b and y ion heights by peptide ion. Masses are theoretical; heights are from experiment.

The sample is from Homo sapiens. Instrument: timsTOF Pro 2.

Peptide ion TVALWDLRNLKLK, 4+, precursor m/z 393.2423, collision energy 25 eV
388.29 38 y3
442.81 93 y7++
500.32 91 y8++
593.36 75 y9++
649.90 100 y10++

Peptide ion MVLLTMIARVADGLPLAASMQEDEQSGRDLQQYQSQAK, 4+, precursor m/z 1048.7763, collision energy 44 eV
231.12 82 b2
344.20 65 b3
346.21 100 y3
457.28 78 b4
686.38 85 b13++
724.36 41 y6
742.92 88 b14++
754.88 70 y13++
802.46 32 b7
883.43 82 y15++
940.94 70 y16++
962.54 92 b19++
980.48 24 y8
1029.59 57 b9
1069.49 86 y18++
1093.56 44 y9
1135.01 84 y19++
1178.53 88 y20++
1214.05 62 y21++
1249.56 91 y22++
1306.11 98 y23++
1354.63 39 y24++
1371.75 17 b13
1484.83 30 b14
1532.72 19 y28++

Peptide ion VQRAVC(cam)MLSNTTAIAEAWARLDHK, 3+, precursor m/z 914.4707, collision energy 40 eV
284.17 100 y2
357.69 23 b6++
384.24 30 b3
399.20 15 y3
455.27 18 b4
463.25 32 y7++
498.77 27 y8++
512.28 30 y4
523.27 11 b9++
554.34 4 b5
563.29 12 y9++
598.81 26 y10++
630.81 25 b11++
655.35 24 y11++
668.38 27 y5
690.87 21 y12++
716.86 20 b13++
739.42 38 y6
773.40 35 b14++
791.92 12 y14++
808.92 23 b15++
845.41 20 b7
873.44 20 b16++
892.46 22 y16++
908.96 20 b17++
925.50 13 y7
958.50 22 b8
996.54 23 y8
1014.52 13 y18++
1037.51 8 b19++
1045.53 21 b9
1094.54 14 y19++
1115.56 13 b20++
1125.58 13 y9
1144.07 2 y20++
1159.57 28 b10
1172.11 22 b21++
1179.59 17 y21++
1196.62 17 y10
1229.62 74 b22++
1257.64 17 y22++
1298.15 14 b23++
1309.70 5 y11
1380.74 10 y12
1432.70 9 b13
1481.79 11 y13
1545.79 13 b14

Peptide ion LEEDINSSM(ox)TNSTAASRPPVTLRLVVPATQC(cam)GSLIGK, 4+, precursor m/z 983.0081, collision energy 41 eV
243.13 43 b2
317.22 36 y3
372.18 100 b3
487.20 75 b4
600.29 55 b5
714.33 47 b6
963.49 39 y9

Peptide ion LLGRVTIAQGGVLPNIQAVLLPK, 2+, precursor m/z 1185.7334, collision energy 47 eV
244.17 100 y2
284.20 75 b3
569.40 74 y5
640.44 43 y6
753.50 26 b7
952.59 52 b9
1066.64 61 b11
1165.71 78 b12
1278.79 67 b13